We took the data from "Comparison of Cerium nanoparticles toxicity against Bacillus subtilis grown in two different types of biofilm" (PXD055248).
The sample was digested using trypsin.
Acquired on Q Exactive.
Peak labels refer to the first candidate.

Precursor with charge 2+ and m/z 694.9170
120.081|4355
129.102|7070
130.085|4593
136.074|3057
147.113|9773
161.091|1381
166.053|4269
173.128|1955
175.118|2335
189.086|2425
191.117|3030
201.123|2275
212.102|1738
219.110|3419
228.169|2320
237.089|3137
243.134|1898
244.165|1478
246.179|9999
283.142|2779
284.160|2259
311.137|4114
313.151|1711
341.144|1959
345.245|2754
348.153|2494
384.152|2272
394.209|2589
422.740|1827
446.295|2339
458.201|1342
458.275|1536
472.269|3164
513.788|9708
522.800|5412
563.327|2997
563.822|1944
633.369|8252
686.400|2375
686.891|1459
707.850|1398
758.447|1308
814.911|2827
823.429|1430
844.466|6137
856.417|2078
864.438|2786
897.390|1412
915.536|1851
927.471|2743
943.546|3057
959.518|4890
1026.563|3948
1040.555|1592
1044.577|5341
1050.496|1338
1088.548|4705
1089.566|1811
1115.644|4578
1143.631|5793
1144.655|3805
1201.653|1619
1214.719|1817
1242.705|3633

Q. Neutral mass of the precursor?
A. M = (m/z − 1.00728) × 2 = 1387.819 Da.

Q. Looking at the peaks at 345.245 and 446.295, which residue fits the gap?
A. The gap equals 101.050 and corresponds to threonine (T), which has a residue mass of 101.048.

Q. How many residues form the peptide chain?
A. A total of 12 residues.

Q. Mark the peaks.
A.
| m/z | ion |
|---|---|
| 147.11 | y1 +K |
| 246.18 | y2 +V |
| 345.25 | y3 +V |
| 446.30 | y4 +T |
| 633.37 | b5 |
| 844.47 | b7 +PN |
| 422.74 | b7²⁺ |
| 943.55 | b8 +V |
| 472.27 | b8²⁺ |
| 1044.58 | b9 +T |
| 522.80 | b9²⁺ |
| 1143.63 | b10 +V |
| 1242.71 | b11 +V |
| 129.10 | y1-H2O |
| 130.09 | y1-NH3 |
| 228.17 | y2-H2O |
| 1214.72 | y11-H2O |
| 1026.56 | b9-H2O |
| 513.79 | b9-H2O²⁺ |
| 563.33 | b10-H2O²⁺ |
| 563.82 | b10-NH3²⁺ |
| 915.54 | a8 |
| 1115.64 | a10 |
| 686.40 | p-NH3²⁺ |
| 173.13 | internal SL-CO |
| 201.12 | internal SL |
| 212.10 | internal PN |
| 136.07 | immonium Y |

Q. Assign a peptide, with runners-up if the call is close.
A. RLYSLPNVTVVK - near certain, 99%

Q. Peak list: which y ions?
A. y1, y2, y3 and y4.

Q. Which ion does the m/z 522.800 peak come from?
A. m/z 522.800 is labelled b9²⁺, which refers to the first 9 residues (RLYSLPNVT), charge 2+.

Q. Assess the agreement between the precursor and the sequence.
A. Computed m/z 694.9166, giving +0.5 ppm error.